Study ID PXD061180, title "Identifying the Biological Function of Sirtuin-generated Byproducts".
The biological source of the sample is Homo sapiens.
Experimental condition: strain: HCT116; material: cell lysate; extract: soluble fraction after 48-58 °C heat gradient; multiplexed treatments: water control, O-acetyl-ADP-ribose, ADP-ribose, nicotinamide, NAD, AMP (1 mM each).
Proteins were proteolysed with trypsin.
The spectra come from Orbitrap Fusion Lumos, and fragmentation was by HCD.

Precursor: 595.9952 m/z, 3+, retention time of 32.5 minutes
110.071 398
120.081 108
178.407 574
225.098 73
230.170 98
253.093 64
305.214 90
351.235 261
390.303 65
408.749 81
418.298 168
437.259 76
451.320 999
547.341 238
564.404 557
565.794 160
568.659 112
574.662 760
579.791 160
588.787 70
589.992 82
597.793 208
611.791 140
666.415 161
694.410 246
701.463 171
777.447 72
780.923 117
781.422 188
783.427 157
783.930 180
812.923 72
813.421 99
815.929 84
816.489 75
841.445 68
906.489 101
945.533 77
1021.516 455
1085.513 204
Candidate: [+304.2071]-IEFM[+15.9949]EDHIK[+304.2071], 99%
Elemental formula: C68[13C]14H130N14[15N]4O23S; Calculated mass: 1784.9628 Da; Precursor error: +0.5 ppm; Share of listed intensity explained: 71%; Organism: Homo sapiens; Precursor neutral mass: 1784.964 Da; Residues whose order the peaks leave open: none
Annotated peaks:
mz,ion
451.320,y1
564.404,y2
701.463,y3
351.235,y3 2+
816.489,y4
408.749,y4 2+
945.533,y5
418.298,b1
547.341,b2
694.410,b3
841.445,b4
1085.513,b6
611.791,b7 2+
777.447,b4-CH4SO
906.489,b5-CH4SO
1021.516,b6-CH4SO
390.303,a1
666.415,a3
574.662,parent-CH4SO 3+
589.992,parent-H2O 3+
225.098,DH-CO internal
253.093,DH internal
110.071,immonium H
120.081,immonium F
305.214,tag ion